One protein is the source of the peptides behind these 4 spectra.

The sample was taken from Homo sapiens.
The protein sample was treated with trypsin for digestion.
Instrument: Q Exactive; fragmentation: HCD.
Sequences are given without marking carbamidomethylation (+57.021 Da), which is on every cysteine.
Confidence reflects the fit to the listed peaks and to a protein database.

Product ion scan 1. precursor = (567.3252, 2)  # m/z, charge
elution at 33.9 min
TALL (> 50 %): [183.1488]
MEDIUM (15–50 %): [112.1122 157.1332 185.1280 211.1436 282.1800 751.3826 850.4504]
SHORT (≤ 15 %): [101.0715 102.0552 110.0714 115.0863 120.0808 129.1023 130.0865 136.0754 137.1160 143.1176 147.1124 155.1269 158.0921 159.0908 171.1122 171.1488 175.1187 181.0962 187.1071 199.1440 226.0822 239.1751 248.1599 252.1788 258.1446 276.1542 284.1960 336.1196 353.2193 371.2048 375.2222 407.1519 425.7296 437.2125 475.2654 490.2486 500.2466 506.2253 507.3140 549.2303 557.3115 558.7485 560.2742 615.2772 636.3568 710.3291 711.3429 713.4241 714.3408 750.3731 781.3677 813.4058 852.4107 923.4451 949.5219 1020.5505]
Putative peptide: LAVVDEWR[+10.0083]K[+8.0142]
Reliability: 0.99
Lower-ranked matches: none
Ion assignments:
185.1280	b2
157.1332	a2
751.3826	y5
850.4504	y6
949.5219	y7
636.3568	y4
507.3140	y3
425.7296	y6++
284.1960	b3
475.2654	y7++
159.0908	imm. W
1020.5505	y8
137.1160	y1-H2O
155.1269	y1
813.4058	b7
102.0552	imm. E

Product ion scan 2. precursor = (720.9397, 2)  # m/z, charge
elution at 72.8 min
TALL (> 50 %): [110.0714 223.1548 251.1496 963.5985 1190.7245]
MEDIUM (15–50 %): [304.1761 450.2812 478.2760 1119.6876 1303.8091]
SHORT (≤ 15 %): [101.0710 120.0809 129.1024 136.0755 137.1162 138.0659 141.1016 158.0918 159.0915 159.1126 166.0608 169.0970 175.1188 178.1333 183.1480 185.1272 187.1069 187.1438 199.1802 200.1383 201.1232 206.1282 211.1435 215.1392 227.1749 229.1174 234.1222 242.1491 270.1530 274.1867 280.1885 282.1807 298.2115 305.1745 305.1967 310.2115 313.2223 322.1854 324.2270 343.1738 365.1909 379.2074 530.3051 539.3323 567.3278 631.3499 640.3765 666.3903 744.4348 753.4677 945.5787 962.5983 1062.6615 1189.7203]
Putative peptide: HLAGVPLIGWVLR[+10.0083]
Reliability: 0.99
Lower-ranked matches: none
Ion assignments:
110.0714	imm. H
251.1496	b2
963.5985	y8
223.1548	a2
1190.7245	y11
304.1761	b3-H2O
450.2812	a5
1119.6876	y10
478.2760	b5
1303.8091	y12
379.2074	b4
185.1272	y1
322.1854	b3
242.1491	int LAG
640.3765	y5
1062.6615	y9
211.1435	int PL
183.1480	int PL-CO
159.0915	imm. W
753.4677	y6
567.3278	int PLIGW
199.1802	int LI-CO
343.1738	int GWV
324.2270	int PLI
310.2115	int VPL
298.2115	y2
227.1749	int LI

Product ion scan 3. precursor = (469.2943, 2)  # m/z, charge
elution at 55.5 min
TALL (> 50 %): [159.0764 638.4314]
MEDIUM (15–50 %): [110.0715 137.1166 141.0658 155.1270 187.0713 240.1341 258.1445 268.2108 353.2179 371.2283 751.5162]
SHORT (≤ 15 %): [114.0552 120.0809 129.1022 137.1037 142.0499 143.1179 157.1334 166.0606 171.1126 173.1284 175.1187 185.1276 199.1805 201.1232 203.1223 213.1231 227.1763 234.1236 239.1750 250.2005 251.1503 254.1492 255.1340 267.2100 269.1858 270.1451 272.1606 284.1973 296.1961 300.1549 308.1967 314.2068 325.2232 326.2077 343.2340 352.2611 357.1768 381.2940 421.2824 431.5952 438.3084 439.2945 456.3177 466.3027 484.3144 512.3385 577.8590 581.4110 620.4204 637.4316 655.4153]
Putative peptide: DAIGISLLK[+8.0142]
Reliability: 0.99
Lower-ranked matches: none
Ion assignments:
638.4314	y6
159.0764	a2
187.0713	b2
268.2108	y2
371.2283	int IGIS
155.1270	y1
258.1445	int GIS
751.5162	y7
240.1341	int GIS-H2O
137.1166	y1-H2O
171.1126	int IG
201.1232	int IS
381.2940	y3
581.4110	y5
143.1179	int IG-CO
157.1334	int AI-CO
173.1284	int IS-CO
314.2068	int ISL
296.1961	int ISL-H2O
185.1276	int AI
199.1805	int LL-CO
250.2005	y2-H2O
300.1549	b3
357.1768	b4
284.1973	int IGI
272.1606	a3
227.1763	int LL
620.4204	y6-H2O

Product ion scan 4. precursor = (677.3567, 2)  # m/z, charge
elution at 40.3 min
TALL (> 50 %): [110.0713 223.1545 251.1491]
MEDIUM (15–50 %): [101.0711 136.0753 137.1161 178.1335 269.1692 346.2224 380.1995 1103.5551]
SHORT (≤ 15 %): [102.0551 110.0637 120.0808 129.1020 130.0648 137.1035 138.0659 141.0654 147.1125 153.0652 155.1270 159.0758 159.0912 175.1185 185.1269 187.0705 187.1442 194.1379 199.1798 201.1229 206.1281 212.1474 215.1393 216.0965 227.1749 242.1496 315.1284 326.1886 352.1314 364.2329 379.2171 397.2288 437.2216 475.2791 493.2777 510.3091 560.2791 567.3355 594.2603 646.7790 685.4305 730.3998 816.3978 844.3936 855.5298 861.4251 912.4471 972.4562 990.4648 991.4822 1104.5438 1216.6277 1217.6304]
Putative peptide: HLIEMGYLQGGK[+8.0142]
Reliability: 0.99
Lower-ranked matches: none
Ion assignments:
110.0713	imm. H
251.1491	b2
223.1545	a2
136.0753	imm. Y
101.0711	imm. Q
269.1692	y3
346.2224	b3-H2O
137.1161	y1-H2O
1103.5551	y10
380.1995	y4-NH3
397.2288	y4
155.1270	y1
510.3091	y5
199.1798	int LI-CO
242.1496	int LQ
861.4251	y8
844.3936	b7
212.1474	y2
379.2171	y4-H2O
364.2329	b3
990.4648	y9
227.1749	int LI
1217.6304	y11 isotope
493.2777	b4
1216.6277	y11
194.1379	y2-H2O
730.3998	y7
352.1314	int MGY
816.3978	a7
972.4562	y9-H2O
102.0551	imm. E

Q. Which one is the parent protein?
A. N-acylneuraminate cytidylyltransferase (CMAS, Q8NFW8).

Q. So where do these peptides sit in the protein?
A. HLAGVPLIGWVLR (65-77), HLIEMGYLQGGK (223-234), DAIGISLLK (307-315), LAVVDEWRK (351-359).

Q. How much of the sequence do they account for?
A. In residues: 43 of 434, or 10%.